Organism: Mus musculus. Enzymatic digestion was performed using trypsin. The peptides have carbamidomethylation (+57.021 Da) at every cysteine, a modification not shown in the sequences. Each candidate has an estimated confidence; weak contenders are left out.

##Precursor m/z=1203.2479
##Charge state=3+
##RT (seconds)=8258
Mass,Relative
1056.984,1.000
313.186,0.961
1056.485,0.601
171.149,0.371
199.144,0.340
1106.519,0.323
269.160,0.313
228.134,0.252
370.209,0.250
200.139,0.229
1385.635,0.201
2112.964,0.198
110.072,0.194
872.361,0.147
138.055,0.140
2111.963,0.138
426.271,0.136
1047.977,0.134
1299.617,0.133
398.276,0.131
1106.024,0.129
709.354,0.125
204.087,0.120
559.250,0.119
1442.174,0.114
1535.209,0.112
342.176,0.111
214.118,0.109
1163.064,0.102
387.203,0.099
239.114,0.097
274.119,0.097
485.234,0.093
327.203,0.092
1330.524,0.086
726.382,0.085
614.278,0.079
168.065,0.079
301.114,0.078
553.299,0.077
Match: VVNLNGELGDSWIVPLDNLTKDDLDEEEDTHL
Conf.: strong
Could also be: none
Modified residues: none
Calculated monoisotopic mass: 3606.7213 Da
Precursor error: +0.1 ppm
Bond coverage: 12 of 31
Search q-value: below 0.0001
From protein: Podocalyxin (Podxl, Q9R0M4)
Position in protein: 472-503
Neutral mass: 3606.722 Da
Order taken from the database: N5-E7, L8-I13, P15-K21, D22-D25, H31-L32
Labelled peaks: 110.072 immonium H; 171.149 a2; 199.144 b2; 200.139 int. NL-CO; 214.118 int. VN; 228.134 int. NL; 239.114 int. TH; 269.160 y2; 274.119 int. SW; 301.114 int. NGE; 313.186 b3; 327.203 int. VNL; 342.176 int. NLN; 370.209 y3; 387.203 int. SWI; 398.276 a4; 426.271 b4; 485.234 y4; 553.299 int. PLDNL; 614.278 y5; 709.354 b7-NH3; 726.382 b7; 872.361 y7; 1047.977 y18-NH3²⁺; 1056.485 y18²⁺; 1056.984 y18²⁺ iso1; 1106.024 y19²⁺; 1106.519 y19²⁺ iso1; 1330.524 y11; 2111.963 y18; 2112.964 y18 iso1